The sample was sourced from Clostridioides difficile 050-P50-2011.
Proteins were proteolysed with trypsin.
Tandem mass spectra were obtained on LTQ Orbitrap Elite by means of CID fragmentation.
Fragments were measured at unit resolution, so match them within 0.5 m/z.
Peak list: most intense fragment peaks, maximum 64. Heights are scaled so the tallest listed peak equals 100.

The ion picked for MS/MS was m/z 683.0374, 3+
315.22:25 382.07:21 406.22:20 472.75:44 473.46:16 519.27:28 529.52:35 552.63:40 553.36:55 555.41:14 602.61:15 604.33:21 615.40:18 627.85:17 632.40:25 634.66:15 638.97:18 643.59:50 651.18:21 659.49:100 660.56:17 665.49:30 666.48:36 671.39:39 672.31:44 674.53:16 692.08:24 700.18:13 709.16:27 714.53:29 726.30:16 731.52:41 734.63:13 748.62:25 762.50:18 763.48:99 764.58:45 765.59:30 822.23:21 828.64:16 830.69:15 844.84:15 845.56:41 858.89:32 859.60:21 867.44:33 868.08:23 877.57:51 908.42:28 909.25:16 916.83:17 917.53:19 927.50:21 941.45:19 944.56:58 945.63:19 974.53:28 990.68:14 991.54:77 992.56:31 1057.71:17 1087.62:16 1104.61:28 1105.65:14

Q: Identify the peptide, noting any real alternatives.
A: TNVGFLVNVLNNPIFSNGK
Match confidence: very strong

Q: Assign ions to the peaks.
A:
315.22 b3
472.75 b9^2+
519.27 b5
529.52 b10^2+
552.63 y10^2+
615.40 b6-17
632.40 b6
643.59 b12^2+
665.49 y6
692.08 b13^2+
731.52 b7
748.62 b14^2+
762.50 y7
822.23 b15^2+
845.56 b8
867.44 y16^2+
916.83 y17^2+
944.56 b9
945.63 b9 M+1
990.68 y9
1057.71 b10

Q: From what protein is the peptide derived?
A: Pyruvate carboxylase (pycA, A0AAX3H520), residues 428 to 446 (shared; other genes: 1).